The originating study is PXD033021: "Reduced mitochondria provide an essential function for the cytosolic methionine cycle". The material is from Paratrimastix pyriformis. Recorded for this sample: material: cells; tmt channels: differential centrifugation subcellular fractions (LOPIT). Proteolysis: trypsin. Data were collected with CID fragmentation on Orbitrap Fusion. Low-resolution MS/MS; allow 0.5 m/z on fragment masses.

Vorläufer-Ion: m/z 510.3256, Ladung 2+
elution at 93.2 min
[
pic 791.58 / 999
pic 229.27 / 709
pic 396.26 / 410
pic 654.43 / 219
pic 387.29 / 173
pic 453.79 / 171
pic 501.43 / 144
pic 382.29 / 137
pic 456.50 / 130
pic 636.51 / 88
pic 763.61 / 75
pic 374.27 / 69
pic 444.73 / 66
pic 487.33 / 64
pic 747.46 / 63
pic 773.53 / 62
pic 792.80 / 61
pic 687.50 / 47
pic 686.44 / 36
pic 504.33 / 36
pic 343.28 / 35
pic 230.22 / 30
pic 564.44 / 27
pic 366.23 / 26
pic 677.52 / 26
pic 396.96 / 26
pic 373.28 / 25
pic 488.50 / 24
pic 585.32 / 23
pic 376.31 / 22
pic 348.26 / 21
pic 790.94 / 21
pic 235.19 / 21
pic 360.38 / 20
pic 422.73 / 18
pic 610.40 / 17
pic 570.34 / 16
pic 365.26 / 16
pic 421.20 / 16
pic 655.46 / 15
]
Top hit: [TMT6plex]-ILPTHPL (confidence 50%); [TMT6plex]-LLPTHPL (confidence 50%)
Mass alone cannot separate the I and L versions.
Precursor neutral mass: 1018.637 Da
Peaks accounted for, taking the likeliest candidate: 791.58 b5+, 229.27 y2+, 396.26 b5++, 654.43 b4+, 501.43 p-H2O++, 456.50 b2+, 636.51 b4-H2O+, 763.61 a5+, 773.53 b5-H2O+, 343.28 b1+, 564.44 y5+, 366.23 y3+, 677.52 y6+, 348.26 y3-H2O+, 655.46 b4+ isotope